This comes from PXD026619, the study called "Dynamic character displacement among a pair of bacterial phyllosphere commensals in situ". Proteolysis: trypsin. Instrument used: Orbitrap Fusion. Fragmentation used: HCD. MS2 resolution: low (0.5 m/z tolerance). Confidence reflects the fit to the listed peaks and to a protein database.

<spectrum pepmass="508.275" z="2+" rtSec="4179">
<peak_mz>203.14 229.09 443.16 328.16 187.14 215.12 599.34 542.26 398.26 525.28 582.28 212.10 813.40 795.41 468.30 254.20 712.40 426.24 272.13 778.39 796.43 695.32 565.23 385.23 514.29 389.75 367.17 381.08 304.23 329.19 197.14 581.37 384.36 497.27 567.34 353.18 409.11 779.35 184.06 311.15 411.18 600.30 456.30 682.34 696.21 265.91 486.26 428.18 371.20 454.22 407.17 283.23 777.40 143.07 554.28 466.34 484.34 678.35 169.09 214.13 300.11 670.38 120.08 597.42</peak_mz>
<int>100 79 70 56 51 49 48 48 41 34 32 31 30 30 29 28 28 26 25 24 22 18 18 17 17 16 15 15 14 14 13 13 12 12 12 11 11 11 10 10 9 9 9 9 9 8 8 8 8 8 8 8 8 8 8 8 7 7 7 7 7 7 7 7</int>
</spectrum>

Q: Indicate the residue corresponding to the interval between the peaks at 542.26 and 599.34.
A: Observed difference: 57.08. Matching residue: glycine (G). Residue mass: 57.02.

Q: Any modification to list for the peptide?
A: Nope.

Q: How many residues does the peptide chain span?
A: Number of residues: 10.

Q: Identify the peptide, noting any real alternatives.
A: NNVDVGLTLA
Probability: 0.99

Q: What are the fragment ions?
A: y(2) at 203.14; b(2)-NH3 at 212.10; b(2) at 229.09; a(3) at 300.11; y(3) at 304.23; b(3)-NH3 at 311.15; b(3) at 328.16; b(4)-NH3 at 426.24; b(4) at 443.16; y(5)-H2O at 456.30; a(5) at 514.29; b(5)-NH3 at 525.28; b(5) at 542.26; b(6)-H2O at 581.37; b(6)-NH3 at 582.28; b(6) at 599.34; b(6) isotope at 600.30; y(7)-H2O at 670.38; b(7)-NH3 at 695.32; b(7)-NH3 isotope at 696.21; b(7) at 712.40; b(8)-H2O at 795.41; b(8) at 813.40

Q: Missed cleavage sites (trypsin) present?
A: Missed cleavages: none.